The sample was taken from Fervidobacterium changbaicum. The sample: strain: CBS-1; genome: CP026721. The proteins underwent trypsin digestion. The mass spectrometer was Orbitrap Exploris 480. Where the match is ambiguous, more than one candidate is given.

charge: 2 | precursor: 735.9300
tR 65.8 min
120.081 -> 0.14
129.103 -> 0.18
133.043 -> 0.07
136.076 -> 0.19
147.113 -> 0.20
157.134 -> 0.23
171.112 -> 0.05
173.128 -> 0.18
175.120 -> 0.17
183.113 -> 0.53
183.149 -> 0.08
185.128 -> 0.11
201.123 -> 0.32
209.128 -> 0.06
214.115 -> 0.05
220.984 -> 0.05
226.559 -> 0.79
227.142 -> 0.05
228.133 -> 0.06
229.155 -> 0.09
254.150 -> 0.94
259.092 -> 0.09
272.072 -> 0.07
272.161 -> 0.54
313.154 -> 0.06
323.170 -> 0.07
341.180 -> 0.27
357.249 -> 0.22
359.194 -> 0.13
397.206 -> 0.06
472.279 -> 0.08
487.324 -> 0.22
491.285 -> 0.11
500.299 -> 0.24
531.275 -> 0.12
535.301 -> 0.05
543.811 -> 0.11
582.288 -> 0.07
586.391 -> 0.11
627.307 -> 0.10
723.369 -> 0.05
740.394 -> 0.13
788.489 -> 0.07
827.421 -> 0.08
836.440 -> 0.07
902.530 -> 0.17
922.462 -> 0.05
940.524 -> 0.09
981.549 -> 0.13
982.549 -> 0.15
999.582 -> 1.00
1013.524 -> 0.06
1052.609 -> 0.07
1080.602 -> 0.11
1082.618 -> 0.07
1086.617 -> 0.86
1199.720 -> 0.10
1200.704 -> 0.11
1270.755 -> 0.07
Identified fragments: 147.113: y(1) +K, 487.324: y(4) +NII, 586.391: y(5) +V, 788.489: y(7) +TT, 902.530: y(8) +N, 999.582: y(9) +P, 500.299: y(9)++, 1086.617: y(10) +S, 543.811: y(10)++, 1270.755: y(12) +AI, 201.123: b(2) +LS, 272.161: b(3) +A, 472.279: b(5) +IS, 129.103: y(1)-H2O, 982.549: y(9)-NH3, 491.285: y(9)-H2O++, 535.301: y(10)-NH3++, 183.113: b(2)-H2O, 254.150: b(3)-H2O, 173.128: a(2), 157.134: int(AI-CO), 185.128: int(AI), 228.133: int(NI), 359.194: int(SAIS), 627.307: int(PNTTVN)
Rank 1: LSAISPNTTVNIIK
Conf.: 99%
Could also be: -
Share of listed intensity explained: 63%
Bonds covered: 9 of 13
From protein: Aspartate carbamoyltransferase (pyrB, A0ABX5QUT0)
Protein positions: 442-455
Observed mass: 1469.845 Da
Residues the ladder does not order: L1-S2, N11-I13